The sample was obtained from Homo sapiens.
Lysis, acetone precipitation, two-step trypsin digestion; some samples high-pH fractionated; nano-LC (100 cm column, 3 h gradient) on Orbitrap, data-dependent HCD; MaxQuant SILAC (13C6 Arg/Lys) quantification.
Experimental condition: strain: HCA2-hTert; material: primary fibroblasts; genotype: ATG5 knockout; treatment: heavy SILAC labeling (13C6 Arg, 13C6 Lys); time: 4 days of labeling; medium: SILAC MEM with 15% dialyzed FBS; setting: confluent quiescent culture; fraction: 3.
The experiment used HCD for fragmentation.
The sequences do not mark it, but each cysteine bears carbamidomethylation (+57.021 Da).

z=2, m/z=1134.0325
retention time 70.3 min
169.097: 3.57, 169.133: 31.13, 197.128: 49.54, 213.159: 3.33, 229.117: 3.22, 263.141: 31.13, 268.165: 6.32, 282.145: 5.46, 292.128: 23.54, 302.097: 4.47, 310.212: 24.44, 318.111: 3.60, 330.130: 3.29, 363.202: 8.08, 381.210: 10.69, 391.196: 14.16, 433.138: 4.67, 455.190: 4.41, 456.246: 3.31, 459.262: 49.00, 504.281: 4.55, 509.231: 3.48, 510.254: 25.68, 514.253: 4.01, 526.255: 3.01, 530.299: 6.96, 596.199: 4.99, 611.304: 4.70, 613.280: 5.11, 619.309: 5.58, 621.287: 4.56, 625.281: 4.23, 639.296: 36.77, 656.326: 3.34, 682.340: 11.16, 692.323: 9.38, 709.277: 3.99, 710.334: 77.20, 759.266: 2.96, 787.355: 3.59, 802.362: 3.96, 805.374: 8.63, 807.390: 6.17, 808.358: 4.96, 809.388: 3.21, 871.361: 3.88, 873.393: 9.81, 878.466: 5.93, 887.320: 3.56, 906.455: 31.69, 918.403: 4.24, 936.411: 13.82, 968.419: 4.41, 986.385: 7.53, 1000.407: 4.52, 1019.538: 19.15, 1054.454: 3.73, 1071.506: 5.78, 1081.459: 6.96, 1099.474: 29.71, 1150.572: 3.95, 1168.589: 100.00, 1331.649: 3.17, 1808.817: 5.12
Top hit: YQVLDGEMYPPSVEEAPVLM - 0.99
Mods: none
Monoisotopic mass: 2266.0538 Da
Precursor mass error: -1.5 ppm
Intensity explained: 56%
Species: Homo sapiens
Neutral mass: 2266.050 Da
Fragment assignments:
ion	m/z
y11	1168.589
y4	459.262
int(PPSVEE)	639.296
y2	263.141
b9	1099.474
int(PPSVE)	510.254
int(PVL)	310.212
b2	292.128
b3	391.196
b8	936.411
int(PPSV)	381.210
b7	805.374
a3	363.202
b9-H2O	1081.459
y5	530.299
int(APV)	268.165
b5	619.309
int(PPS)	282.145
int(PSVEEA)	613.280
int(DGEM)	433.138
b4	504.281
int(DGE)	302.097
b8-H2O	918.403
y11-H2O	1150.572
int(GEM)	318.111
b7-H2O	787.355
int(QVLD)	456.246
int(EEA)	330.130
y12	1331.649